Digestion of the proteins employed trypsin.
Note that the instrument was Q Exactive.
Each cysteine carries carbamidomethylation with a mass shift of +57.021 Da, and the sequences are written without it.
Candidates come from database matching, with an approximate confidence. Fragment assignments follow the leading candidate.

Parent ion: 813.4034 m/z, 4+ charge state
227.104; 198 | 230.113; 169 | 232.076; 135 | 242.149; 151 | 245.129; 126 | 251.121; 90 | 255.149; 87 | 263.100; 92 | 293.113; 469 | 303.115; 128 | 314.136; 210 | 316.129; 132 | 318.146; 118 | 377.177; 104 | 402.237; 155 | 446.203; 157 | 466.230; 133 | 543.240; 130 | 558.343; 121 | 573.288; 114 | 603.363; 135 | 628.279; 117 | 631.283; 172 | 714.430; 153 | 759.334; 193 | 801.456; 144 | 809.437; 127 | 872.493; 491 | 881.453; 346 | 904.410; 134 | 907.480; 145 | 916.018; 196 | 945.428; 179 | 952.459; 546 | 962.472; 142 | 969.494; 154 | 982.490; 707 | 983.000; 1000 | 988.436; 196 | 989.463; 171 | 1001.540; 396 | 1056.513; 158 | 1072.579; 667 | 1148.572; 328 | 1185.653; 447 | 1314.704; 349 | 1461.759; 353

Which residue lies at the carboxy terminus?
The residue is lysine (K).

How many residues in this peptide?
32 residues long.

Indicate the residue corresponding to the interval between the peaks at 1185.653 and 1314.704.
gap=129.051; residue=glutamate (E); residue mass=129.043

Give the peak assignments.
mz,ion
983.000,y20²⁺ M+1
982.490,y20²⁺
1072.579,y11
872.493,y9
1185.653,y12
1001.540,y10
1461.759,y14
1314.704,y13
881.453,y18²⁺
314.136,internal PES
227.104,internal PE
988.436,b10
230.113,b3
446.203,internal PGYQ
402.237,y4
714.430,y7
801.456,y8
543.240,b6
809.437,y16²⁺
558.343,y5
318.146,internal PGY

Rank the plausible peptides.
SAAPESPGYQWLSDGSGVFEIAEASGVRPGTK
How sure: very high

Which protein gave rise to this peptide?
Heat shock protein 75 kDa, mitochondrial (Trap1, Q9CQN1), residues 223 to 254.

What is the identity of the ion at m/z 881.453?
The peak at m/z 881.453 is the ion y18²⁺, which here means the last 18 residues (GSGVFEIAEASGVRPGTK), charge 2+.

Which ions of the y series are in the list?
y4, y5, y7, y8, y9, y10, y11, y12, y13, y14, y16, y18 and y20.